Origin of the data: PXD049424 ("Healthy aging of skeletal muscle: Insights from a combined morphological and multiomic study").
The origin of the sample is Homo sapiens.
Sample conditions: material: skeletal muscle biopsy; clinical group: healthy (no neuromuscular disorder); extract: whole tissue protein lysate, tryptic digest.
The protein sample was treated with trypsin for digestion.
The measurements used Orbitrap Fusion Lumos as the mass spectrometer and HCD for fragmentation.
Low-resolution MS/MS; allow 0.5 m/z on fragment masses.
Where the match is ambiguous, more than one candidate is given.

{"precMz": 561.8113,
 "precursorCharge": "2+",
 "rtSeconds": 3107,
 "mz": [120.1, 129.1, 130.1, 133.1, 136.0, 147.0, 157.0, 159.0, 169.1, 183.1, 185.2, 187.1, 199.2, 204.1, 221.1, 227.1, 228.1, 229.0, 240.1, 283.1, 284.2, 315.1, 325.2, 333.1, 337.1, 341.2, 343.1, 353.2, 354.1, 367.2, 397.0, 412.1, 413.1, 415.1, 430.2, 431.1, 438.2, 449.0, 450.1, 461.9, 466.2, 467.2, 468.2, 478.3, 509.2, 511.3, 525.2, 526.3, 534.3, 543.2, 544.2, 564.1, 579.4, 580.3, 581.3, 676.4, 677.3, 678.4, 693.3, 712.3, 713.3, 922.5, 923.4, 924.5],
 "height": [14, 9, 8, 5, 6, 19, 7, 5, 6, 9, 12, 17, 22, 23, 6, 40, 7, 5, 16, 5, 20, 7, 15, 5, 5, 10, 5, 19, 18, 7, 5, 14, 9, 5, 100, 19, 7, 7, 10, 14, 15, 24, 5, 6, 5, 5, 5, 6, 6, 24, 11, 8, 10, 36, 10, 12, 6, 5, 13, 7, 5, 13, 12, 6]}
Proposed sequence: ILNPAAIPEGQ (99%)
Mods: none; Monoisotopic mass: 1121.6081 Da; Precursor mass error: -0.0 ppm; Explained intensity: 51%; Bond coverage: 9 of 10; Protein match: Myosin-7 (MYH7, P12883); Residues: 724-734; Organism: Homo sapiens; Measured neutral mass: 1121.608 Da; Termini: one end was not made by the enzyme
Matched peaks:
129.1  y1-18
147.0  y1
199.2  a2
204.1  y2
227.1  b2
315.1  y3-18
333.1  y3
341.2  b3
412.1  y4-18
430.2  y4
431.1  y4 isotope
438.2  b4
509.2  b5
525.2  y5-18
526.3  y5-17
543.2  y5
544.2  y5 isotope
580.3  b6
581.3  b6 isotope
676.4  b7-17
677.3  b7-17 isotope
693.3  b7